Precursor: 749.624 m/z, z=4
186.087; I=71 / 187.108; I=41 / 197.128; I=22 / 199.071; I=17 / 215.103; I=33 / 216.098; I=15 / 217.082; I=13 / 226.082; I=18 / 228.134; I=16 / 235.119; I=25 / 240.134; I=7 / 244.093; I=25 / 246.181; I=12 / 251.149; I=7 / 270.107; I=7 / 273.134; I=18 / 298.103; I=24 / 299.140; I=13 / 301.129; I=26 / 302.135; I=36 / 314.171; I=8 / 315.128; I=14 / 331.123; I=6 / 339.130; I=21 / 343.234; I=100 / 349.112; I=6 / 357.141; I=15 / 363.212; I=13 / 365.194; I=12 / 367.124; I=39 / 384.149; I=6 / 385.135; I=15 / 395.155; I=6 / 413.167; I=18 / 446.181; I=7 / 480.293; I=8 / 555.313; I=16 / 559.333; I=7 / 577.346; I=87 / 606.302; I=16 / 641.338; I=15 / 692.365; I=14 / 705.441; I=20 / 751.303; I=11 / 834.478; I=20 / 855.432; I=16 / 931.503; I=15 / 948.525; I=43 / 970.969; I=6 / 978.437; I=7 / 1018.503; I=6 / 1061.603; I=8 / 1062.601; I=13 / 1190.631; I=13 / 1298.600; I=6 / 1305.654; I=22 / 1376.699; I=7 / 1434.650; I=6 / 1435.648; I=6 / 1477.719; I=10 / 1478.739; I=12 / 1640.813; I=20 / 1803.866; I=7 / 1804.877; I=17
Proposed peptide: ANESVDVLNLHYYTADELNEKPHPVK [high, 99%]
Mods: none | Calculated monoisotopic mass: 2994.4723 Da | Explained intensity: 74% | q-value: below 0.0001 | Protein: Flagellum targeting protein kharon1 (LMXM_36_5850, E9AU20) | Position in protein: 260-285
Peak annotations: 186.087 -> b2+, 187.108 -> SV internal, 197.128 -> PV internal, 199.071 -> ES-H2O internal, 215.103 -> VD internal, 216.098 -> NE-CO internal, 217.082 -> ES internal, 226.082 -> NE-H2O internal, 228.134 -> LN internal, 235.119 -> PH internal, 244.093 -> NE internal, 246.181 -> y2+, 251.149 -> LH internal, 273.134 -> HY-CO internal, 298.103 -> b3-NH3+, 301.129 -> HY internal, 302.135 -> SVD internal, 314.171 -> VDV internal, 315.128 -> b3+, 331.123 -> NES internal, 343.234 -> y3+, 363.212 -> KPH internal, 365.194 -> NLH internal, 384.149 -> b4-H2O+, 385.135 -> b4-NH3+, 480.293 -> y4+, 577.346 -> y5+, 705.441 -> y6+, 834.478 -> y7+, 931.503 -> y8-NH3+, 948.525 -> y8+, 970.969 -> y16++, 1018.503 -> y17-H2O++, 1061.603 -> y9+, 1190.631 -> y10+, 1305.654 -> y11+, 1376.699 -> y12+, 1640.813 -> y14+, 1803.866 -> y15+

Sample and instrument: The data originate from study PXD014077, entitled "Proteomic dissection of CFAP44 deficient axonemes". The sample was obtained from Leishmania mexicana MHOM/GT/2001/U1103. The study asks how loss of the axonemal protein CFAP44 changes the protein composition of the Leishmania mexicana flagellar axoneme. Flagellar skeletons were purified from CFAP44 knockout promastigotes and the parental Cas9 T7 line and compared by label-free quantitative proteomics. Recorded for this sample: strain: MHOM/GT/2001/U1103 Cas9 T7; material: flagellar skeletons (axonemes) of promastigotes; genotype: parental (Cas9 T7); extract: detergent- and salt-insoluble flagellar skeleton fraction. The digesting enzyme was trypsin. The peptide ions were fragmented by HCD; the mass spectrometer was Q Exactive.